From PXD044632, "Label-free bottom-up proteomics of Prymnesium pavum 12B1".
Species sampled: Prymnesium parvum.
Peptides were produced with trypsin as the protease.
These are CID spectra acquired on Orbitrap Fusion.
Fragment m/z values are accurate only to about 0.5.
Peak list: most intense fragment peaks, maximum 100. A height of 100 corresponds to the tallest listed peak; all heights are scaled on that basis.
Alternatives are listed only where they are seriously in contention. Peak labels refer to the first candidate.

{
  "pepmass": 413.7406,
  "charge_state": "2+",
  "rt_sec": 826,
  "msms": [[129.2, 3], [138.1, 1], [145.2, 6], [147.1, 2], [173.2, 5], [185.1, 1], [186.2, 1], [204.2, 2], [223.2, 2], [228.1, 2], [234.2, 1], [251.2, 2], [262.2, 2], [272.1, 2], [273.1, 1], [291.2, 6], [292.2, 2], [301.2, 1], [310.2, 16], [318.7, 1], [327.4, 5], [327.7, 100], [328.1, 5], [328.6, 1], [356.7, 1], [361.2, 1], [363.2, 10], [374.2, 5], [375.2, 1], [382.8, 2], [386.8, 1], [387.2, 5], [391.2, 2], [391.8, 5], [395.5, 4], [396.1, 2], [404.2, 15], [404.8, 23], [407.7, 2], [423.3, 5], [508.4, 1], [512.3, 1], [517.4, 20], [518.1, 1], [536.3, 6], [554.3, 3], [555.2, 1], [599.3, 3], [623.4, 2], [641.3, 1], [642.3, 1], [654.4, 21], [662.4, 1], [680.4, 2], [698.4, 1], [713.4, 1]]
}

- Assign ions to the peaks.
  y3 = 291.2, y4 = 404.2, y5 = 517.4, y6 = 654.4, y6^2+ = 327.7, y7^2+ = 363.2, b2 = 173.2, b3 = 310.2, b4 = 423.3, b5 = 536.3, b6 = 623.4, b7 = 680.4, y1-18 = 129.2, y4-17 = 387.2, a2 = 145.2, precursor-18^2+ = 404.8

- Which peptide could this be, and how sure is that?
  TAHILSGK
Match confidence: confident, 99%

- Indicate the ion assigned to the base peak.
  The ion y6^2+ gives the peak at m/z 327.7; it corresponds to the last 6 residues (HILSGK), charge 2+.